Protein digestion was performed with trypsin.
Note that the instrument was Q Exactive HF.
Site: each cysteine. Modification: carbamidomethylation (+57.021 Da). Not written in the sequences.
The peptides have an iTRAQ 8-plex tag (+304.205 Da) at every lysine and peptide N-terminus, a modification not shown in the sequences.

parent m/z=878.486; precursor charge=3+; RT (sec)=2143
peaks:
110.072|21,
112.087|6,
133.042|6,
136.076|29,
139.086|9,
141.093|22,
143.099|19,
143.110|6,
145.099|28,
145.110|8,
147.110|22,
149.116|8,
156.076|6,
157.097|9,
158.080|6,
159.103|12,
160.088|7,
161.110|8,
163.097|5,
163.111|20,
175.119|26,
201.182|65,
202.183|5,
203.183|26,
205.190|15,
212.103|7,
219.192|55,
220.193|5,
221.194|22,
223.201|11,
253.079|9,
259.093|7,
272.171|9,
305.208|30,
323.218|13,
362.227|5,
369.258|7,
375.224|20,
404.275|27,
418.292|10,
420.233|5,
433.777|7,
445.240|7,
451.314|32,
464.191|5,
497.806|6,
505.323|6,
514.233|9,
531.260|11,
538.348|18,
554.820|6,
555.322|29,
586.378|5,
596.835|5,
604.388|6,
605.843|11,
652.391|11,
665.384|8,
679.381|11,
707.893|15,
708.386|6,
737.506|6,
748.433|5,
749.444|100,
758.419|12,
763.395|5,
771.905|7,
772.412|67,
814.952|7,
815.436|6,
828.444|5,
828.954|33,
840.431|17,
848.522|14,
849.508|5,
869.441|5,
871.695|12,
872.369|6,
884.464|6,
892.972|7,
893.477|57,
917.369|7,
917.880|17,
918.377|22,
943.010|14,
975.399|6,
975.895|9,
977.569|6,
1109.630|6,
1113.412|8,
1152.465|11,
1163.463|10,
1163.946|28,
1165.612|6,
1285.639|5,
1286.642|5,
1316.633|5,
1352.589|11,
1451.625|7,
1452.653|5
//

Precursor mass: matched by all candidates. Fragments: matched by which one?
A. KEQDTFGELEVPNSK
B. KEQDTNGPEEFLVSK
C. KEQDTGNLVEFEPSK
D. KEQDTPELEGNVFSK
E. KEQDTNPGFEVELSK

It's A: KEQDTFGELEVPNSK. Series b and y, matched ions: 21 for A, 10 for B, 10 for C, 10 for D and 10 for E.

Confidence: 99%
Fragment assignments:
* 749.444 = y4
* 772.412 = b8^2+
* 893.477 = b10^2+
* 828.954 = b9^2+
* 451.314 = y1
* 555.322 = b4^2+
* 375.224 = y4^2+
* 538.348 = y2
* 707.893 = b7^2+
* 943.010 = b11^2+
* 848.522 = y5
* 652.391 = y3
* 605.843 = b5^2+
* 679.381 = b6^2+
* 433.777 = b2^2+
* 369.258 = b1^2+
* 1109.630 = b4
* 737.506 = b1
* 977.569 = y6
* 497.806 = b3^2+
* 884.464 = y13^2+
* 763.395 = b8-H2O^2+
* 596.835 = b5-H2O^2+